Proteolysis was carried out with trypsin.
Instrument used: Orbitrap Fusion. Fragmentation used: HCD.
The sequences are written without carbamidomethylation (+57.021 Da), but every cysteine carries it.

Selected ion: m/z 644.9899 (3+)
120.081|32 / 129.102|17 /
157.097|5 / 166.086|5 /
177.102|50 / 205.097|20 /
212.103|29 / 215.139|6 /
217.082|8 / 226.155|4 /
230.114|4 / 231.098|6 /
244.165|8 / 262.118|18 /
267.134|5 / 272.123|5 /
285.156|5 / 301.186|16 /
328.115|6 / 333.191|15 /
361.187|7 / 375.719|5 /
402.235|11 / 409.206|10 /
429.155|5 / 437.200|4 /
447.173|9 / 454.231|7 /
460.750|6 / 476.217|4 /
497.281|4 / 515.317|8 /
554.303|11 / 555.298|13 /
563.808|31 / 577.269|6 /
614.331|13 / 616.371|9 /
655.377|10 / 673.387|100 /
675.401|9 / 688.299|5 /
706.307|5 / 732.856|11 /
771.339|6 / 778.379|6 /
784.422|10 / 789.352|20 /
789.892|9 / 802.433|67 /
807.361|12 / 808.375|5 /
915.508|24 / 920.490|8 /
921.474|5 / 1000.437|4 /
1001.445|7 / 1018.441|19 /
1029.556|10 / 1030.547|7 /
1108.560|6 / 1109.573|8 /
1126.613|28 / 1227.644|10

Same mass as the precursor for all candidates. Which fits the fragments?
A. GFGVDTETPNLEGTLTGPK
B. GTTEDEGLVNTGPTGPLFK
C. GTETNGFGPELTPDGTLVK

A fits best. Matched b and y ion counts: 21 for A, 0 for B and 0 for C.

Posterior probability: 0.99
Ion assignments: y7 = 673.39 | y8 = 802.43 | a2 = 177.10 | F immonium = 120.08 | y11^2 = 563.81 | int PN = 212.10 | y11 = 1126.61 | y9 = 915.51 | b2 = 205.10 | b8-H2O = 789.35 | b10 = 1018.44 | b3 = 262.12 | y1-H2O = 129.10 | y3 = 301.19 | a4 = 333.19 | y12^2 = 614.33 | y11-NH3^2 = 555.30 | b8 = 807.36 | y4 = 402.24 | y8-H2O = 784.42 | y10 = 1029.56 | y12 = 1227.64 | y7-H2O = 655.38 | y6 = 616.37 | int DTET = 447.17 | y5 = 515.32 | y11-NH3 = 1109.57 | int DT = 217.08 | y2 = 244.17 | int PNLE = 454.23 | b4 = 361.19 | int TE = 231.10 | b6 = 577.27 | y15-NH3^2 = 778.38 | int TL = 215.14 | b7 = 706.31 | int GVD = 272.12 | b7-H2O = 688.30 | int GV = 157.10 | b5 = 476.22 | y2-H2O = 226.16 | b10-H2O = 1000.44